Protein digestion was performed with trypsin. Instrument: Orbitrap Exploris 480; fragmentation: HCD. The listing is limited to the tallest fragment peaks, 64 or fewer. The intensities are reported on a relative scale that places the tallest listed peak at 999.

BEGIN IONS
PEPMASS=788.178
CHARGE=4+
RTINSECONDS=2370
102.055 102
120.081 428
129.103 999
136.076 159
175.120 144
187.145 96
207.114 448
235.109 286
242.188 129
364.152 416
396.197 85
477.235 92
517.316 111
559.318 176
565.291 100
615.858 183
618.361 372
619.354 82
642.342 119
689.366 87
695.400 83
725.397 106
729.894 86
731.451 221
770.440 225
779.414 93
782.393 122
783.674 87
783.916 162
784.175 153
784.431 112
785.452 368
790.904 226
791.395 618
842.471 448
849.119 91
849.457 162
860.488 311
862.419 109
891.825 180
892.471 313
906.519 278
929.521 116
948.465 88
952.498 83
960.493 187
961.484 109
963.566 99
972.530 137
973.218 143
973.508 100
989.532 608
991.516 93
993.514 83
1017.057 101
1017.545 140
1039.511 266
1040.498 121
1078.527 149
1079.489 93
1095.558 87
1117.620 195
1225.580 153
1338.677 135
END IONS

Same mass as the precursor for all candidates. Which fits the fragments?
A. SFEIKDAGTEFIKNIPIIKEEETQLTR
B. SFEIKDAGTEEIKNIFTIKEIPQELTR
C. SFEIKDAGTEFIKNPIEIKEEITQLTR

SFEIKDAGTEFIKNPIEIKEEITQLTR, option C.

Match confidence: 99%
Peaks accounted for: y1 at 175.120 | y4 at 517.316 | y5 at 618.361 | y6 at 731.451 | y7 at 860.488 | y8 at 989.532 | y9 at 1117.620 | y9(2+) at 559.318 | y10(2+) at 615.858 | y13(2+) at 785.452 | y14(2+) at 842.471 | y15(2+) at 906.519 | y22(3+) at 849.119 | y23(3+) at 891.825 | y24(3+) at 929.521 | y25(3+) at 972.530 | b2 at 235.109 | b3 at 364.152 | b4 at 477.235 | b7 at 791.395 | b7(2+) at 396.197 | b11 at 1225.580 | b12 at 1338.677 | b14(2+) at 790.904 | b17(2+) at 960.493 | b14-NH3(2+) at 782.393 | a2 at 207.114 | parent-H2O(4+) at 783.674 | parent-NH3(4+) at 783.916 | IK internal at 242.188 | imm E at 102.055 | imm F at 120.081 | y22(3+)+i at 849.457